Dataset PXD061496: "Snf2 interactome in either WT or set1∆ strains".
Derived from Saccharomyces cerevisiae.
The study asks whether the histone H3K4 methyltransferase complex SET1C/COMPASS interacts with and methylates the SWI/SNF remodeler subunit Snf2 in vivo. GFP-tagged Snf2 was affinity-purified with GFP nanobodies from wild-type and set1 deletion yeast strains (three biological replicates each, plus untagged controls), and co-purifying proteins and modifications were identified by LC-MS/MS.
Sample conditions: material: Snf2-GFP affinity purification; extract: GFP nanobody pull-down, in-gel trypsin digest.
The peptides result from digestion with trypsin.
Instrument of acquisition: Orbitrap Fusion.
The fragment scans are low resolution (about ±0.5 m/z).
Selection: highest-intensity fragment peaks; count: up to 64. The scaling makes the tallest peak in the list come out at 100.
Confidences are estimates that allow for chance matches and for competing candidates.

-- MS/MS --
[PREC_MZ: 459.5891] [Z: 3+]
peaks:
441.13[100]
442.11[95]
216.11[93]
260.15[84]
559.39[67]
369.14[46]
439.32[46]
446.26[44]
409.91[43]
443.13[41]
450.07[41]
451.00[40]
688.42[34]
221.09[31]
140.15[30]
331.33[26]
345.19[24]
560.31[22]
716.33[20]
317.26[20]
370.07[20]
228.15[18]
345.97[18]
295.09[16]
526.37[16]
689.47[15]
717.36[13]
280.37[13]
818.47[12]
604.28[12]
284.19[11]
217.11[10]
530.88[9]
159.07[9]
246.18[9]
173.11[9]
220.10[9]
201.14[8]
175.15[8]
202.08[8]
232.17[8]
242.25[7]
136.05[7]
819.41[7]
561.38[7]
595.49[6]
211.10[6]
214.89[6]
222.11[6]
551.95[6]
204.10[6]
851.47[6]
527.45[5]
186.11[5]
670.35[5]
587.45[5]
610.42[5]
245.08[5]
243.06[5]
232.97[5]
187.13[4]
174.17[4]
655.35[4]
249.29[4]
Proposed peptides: no confident match
Observed mass: 1375.745 Da